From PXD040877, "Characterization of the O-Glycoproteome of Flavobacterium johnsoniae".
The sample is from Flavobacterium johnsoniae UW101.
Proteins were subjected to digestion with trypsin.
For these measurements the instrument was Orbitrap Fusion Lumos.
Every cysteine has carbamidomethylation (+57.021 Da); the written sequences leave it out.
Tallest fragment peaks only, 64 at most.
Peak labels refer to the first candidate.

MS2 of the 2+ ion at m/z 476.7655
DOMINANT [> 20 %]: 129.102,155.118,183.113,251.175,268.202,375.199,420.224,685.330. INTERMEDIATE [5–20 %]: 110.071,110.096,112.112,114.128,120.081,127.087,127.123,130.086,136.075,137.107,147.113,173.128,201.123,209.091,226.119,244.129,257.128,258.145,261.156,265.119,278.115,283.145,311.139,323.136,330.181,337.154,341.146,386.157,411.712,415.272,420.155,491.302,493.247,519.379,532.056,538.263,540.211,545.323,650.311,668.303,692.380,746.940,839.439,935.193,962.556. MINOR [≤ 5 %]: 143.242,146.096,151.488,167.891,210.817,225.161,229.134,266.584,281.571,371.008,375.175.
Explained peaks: -
Top candidate: no reliable match
Measured neutral mass: 951.516 Da